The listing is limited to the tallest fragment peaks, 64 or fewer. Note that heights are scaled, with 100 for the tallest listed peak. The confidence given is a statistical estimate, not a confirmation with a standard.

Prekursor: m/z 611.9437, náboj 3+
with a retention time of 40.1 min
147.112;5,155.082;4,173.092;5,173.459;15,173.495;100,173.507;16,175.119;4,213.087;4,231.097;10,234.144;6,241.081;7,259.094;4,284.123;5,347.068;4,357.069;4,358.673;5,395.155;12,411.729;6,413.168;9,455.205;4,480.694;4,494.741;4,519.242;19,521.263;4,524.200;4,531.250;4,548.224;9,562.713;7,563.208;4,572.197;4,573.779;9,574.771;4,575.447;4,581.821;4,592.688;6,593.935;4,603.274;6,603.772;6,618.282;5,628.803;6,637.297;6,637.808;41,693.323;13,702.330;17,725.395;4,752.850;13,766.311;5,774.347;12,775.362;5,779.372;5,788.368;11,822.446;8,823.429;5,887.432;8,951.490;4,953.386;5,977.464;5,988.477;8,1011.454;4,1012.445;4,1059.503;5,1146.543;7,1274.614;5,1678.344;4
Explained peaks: [(147.112, "y1"), (234.144, "y2"), (637.297, "y5"), (774.347, "y6"), (887.432, "y7"), (988.477, "y8"), (494.741, "y8^2+"), (1059.503, "y9"), (1146.543, "y10"), (573.779, "y10^2+"), (1274.614, "y12"), (637.808, "y12^2+"), (702.330, "y13^2+"), (752.850, "y14^2+"), (788.368, "y15^2+"), (259.094, "b2"), (521.263, "y9-H2O^2+"), (628.803, "y12-H2O^2+"), (693.323, "y13-H2O^2+"), (779.372, "y15-H2O^2+"), (241.081, "b2-H2O"), (413.168, "b4-H2O"), (231.097, "a2")]
ID: EEATEGASATLHC(cm)ELSK - 0.99
Modified residues: carboxymethylation on C13
Chemical formula: C74H120N20O32S
Calculated monoisotopic mass: 1832.8098 Da
Share of listed intensity explained: 39%
Bond coverage: 12 of 16
Neutral mass: 1832.809 Da
Residues the ladder does not order: G6-A7, C13-L15

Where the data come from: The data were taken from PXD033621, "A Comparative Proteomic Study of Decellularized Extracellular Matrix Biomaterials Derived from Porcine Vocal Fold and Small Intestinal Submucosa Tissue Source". The sample comes from Sus scrofa. Vocal fold dECM made by NaCl lysis, nuclease and isopropanol washes, then cryomilling. Lysates run as a single stacking gel band, reduced with DTT, alkylated with iodoacetic acid, trypsin digested. Nano-LC C18 3 h gradient, Orbitrap Fusion, HCD top speed. Experimental condition: material: vocal fold; treatment: decellularized. The protease used was trypsin. For these measurements the instrument was Orbitrap Fusion.